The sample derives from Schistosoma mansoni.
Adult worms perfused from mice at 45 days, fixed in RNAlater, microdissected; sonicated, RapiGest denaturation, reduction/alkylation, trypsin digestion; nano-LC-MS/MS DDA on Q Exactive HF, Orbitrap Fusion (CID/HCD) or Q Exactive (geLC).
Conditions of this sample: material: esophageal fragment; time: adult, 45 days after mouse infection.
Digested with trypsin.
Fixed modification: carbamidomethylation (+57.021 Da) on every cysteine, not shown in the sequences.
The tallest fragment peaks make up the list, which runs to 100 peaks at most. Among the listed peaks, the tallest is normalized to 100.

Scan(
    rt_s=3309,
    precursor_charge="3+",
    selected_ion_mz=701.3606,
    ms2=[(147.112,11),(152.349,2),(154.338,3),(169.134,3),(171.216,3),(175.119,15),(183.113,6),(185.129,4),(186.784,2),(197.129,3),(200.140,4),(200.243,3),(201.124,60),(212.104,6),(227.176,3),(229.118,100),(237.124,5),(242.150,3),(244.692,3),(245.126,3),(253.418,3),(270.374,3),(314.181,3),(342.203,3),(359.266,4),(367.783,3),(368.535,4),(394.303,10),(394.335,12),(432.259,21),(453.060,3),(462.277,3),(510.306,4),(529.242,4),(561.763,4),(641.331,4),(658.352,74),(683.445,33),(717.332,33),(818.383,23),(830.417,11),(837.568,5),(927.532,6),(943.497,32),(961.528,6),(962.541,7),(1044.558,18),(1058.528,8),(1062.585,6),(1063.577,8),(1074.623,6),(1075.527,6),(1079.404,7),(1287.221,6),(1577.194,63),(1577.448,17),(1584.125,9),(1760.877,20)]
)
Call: VEIPANRYDLLCPEGLSR
Confidence: 0.90
Modifications: only the fixed ones; Chemical formula: C91H148N26O29S; Monoisotopic mass: 2101.0626 Da; Bonds covered: 8 of 17; Protein: Phenylalanine--tRNA ligase beta subunit (A0A3Q0KJB0); Protein positions: 65-82; Organism: Schistosoma mansoni; Neutral mass: 2101.060 Da
Assigned peaks:
175.119 y(1)
432.259 y(4)
658.352 y(6)
818.383 y(7)
1044.558 y(9)
1760.877 y(15)
229.118 b(2)
342.203 b(3)
943.497 b(8)
1058.528 b(9)
245.126 y(2)-NH3
641.331 y(6)-NH3
201.124 a(2)
227.176 LL internal
717.332 PANRYD internal